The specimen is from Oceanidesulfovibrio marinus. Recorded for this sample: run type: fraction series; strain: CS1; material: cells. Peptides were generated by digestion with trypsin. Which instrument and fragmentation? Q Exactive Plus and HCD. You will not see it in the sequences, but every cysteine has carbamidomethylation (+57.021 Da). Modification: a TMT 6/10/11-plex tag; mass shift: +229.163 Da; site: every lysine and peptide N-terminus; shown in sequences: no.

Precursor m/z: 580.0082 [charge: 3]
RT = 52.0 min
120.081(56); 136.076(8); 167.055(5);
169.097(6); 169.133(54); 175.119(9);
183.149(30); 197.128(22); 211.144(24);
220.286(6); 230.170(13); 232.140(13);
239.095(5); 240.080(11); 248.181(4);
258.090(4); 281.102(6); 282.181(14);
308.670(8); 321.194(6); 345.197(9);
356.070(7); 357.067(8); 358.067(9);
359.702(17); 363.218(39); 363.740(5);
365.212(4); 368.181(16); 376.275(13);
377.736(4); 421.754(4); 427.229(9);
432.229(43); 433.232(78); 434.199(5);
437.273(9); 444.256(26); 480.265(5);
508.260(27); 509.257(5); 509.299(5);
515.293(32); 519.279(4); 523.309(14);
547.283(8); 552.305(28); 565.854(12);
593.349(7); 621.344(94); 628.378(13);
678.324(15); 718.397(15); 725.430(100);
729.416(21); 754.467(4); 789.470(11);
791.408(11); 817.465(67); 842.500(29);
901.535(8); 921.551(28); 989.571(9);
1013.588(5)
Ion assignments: immonium Y 136.076, int AP 169.097, int PV-CO 169.133, y1 175.119, int LP-CO 183.149, int PV 197.128, int LP 211.144, intact tag 230.170, int PLA 282.181, b1 345.197, y7++ 363.218, y4-NH3 427.229, y4 444.256, a2 480.265, b2 508.260, y5 515.293, a3 593.349, b3 621.344, y6 628.378, b4 718.397, y7 725.430, a5 789.470, b5 817.465, y9 921.551, b7 1013.588
Suggested sequence: DYLPVPVPLAPTAR [99%]
Calculated monoisotopic mass: 1737.0028 Da; Precursor mass error: -0.0 ppm; Matched intensity: 56%; Bond coverage: 10 of 13; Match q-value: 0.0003; Precursor neutral mass: 1737.003 Da; Residues the ladder does not order: P6-V7, P11-A13